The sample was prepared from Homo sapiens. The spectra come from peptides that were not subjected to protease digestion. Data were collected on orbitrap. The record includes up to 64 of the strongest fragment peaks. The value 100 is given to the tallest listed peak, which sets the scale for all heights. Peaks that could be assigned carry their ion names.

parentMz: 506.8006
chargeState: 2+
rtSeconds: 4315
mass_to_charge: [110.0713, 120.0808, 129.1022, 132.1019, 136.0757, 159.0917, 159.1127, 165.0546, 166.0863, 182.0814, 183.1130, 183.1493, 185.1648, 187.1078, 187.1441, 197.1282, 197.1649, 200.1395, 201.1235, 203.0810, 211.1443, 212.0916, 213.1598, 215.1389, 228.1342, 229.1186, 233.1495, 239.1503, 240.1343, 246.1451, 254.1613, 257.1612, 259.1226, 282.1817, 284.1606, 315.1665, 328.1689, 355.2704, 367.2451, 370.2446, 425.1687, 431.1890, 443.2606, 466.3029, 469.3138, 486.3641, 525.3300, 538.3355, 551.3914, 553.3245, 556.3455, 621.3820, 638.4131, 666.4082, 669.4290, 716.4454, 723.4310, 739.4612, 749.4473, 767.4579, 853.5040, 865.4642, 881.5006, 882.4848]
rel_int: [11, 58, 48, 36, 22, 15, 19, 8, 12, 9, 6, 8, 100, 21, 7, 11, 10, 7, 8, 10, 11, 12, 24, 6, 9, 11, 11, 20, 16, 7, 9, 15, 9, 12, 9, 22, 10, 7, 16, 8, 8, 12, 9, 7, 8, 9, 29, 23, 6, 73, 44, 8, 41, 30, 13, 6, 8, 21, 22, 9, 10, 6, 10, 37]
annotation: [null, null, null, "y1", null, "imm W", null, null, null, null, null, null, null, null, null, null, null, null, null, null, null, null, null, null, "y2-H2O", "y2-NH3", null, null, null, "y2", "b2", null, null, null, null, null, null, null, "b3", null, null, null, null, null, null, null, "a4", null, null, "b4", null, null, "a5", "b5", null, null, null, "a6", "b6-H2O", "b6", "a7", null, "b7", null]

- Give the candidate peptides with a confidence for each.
  RPLWITNL
How sure: high

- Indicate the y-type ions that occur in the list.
  y1 and y2.

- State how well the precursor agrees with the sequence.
  Error +0.1 ppm vs. calculated m/z 506.8006.

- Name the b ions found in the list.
  b2, b3, b4, b5, b6 and b7.

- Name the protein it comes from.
  WD repeat-containing protein 53 (WDR53, Q7Z5U6), residues 170 to 177.